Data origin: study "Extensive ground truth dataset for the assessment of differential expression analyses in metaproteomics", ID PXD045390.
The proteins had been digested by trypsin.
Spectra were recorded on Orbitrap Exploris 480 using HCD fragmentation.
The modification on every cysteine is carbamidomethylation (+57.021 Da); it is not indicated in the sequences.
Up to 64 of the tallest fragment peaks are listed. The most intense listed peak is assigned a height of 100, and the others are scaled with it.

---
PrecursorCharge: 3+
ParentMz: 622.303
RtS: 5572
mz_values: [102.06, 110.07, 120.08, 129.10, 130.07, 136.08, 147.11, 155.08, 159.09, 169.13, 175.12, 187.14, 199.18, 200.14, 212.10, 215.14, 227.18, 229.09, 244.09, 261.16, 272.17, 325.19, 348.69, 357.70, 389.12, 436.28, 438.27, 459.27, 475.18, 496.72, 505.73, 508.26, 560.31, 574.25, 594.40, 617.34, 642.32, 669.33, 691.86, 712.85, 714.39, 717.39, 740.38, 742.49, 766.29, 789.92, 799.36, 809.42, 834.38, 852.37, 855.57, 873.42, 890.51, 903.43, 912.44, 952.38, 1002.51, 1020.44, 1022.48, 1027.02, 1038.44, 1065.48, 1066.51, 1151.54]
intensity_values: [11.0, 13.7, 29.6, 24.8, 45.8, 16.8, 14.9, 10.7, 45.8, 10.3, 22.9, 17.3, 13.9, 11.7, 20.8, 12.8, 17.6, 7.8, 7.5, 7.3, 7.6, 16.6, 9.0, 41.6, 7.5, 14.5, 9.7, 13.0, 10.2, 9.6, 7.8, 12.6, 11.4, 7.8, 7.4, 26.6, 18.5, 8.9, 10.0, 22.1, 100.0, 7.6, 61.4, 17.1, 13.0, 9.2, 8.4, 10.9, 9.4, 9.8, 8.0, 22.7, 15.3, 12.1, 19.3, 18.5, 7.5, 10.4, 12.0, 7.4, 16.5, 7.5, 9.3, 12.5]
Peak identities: 102.06 a1, 110.07 immonium H, 159.09 immonium W, 175.12 y1, 348.69 y8-H2O^2, 357.70 y8^2, 459.27 y5, 560.31 y6, 617.34 y7, 714.39 y8, 852.37 b7, 1020.44 b8-H2O, 1038.44 b8, 1151.54 b9
Putative peptide: EGDVQHWWLPGTGAGVR, highly likely
Theoretical neutral mass: 1863.9016 Da | Cleavages seen: 7 of 16 | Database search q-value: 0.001